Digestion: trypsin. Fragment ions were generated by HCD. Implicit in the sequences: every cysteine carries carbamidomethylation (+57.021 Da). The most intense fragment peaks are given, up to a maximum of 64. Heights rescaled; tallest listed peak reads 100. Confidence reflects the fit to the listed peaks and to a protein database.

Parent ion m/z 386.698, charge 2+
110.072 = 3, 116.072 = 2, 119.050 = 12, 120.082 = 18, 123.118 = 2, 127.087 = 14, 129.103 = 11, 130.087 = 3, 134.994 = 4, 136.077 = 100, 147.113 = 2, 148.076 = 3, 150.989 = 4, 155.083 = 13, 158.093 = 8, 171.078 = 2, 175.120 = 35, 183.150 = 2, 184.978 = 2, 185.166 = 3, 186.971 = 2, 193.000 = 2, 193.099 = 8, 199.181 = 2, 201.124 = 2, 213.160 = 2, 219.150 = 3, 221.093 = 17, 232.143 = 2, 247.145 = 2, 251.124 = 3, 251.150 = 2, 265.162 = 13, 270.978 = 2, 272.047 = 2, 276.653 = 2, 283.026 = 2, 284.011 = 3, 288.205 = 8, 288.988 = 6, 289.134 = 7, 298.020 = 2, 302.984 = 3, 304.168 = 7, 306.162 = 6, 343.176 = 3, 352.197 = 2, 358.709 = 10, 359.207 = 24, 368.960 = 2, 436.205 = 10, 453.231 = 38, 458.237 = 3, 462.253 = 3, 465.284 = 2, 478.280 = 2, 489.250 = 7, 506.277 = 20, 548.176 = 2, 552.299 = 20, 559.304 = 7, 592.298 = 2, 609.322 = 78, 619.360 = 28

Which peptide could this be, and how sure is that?
YGVFMR, firm

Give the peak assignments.
m/z 136.077: imm(Y)
m/z 609.322: y5
m/z 453.231: y3
m/z 175.120: y1
m/z 552.299: y4
m/z 120.082: imm(F)
m/z 221.093: b2
m/z 436.205: y3-NH3
m/z 158.093: y1-NH3
m/z 193.099: a2
m/z 289.134: y2-NH3
m/z 304.168: int(GVF)
m/z 306.162: y2
m/z 219.150: int(VF-CO)
m/z 592.298: y5-NH3
m/z 247.145: int(VF)
m/z 276.653: y4^2